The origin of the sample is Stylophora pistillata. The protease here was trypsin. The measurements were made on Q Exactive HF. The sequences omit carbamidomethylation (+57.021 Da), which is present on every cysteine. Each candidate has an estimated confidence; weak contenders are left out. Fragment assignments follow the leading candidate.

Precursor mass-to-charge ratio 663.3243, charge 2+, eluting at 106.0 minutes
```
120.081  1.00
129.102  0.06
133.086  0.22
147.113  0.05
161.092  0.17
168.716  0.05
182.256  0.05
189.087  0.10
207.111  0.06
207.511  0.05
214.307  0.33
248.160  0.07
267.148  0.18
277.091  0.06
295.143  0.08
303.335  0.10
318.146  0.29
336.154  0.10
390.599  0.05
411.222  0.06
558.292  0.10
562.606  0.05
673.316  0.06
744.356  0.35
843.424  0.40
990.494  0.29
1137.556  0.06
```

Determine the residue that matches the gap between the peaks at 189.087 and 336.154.
The two peaks differ by 147.067; this matches phenylalanine (F), residue mass 147.068.

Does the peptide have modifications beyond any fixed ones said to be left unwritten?
No, none.

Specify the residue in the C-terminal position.
K = lysine.

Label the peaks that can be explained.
[(120.081, "imm F"), (843.424, "y7"), (744.356, "y6"), (990.494, "y8"), (318.146, "b3-18"), (267.148, "internal FF-28"), (161.092, "a2"), (558.292, "y4"), (189.087, "b2"), (336.154, "b3"), (295.143, "internal FF"), (248.160, "y2"), (411.222, "y3"), (1137.556, "y9"), (129.102, "y1-18"), (673.316, "y5"), (147.113, "y1")]

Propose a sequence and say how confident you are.
TSFFVADFYTK
Confidence: very strong

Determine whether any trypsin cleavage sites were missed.
No missed sites.

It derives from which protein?
Cadherin-like protein (M1TA87), residues 530 to 540; number of other genes with the same peptide: 1.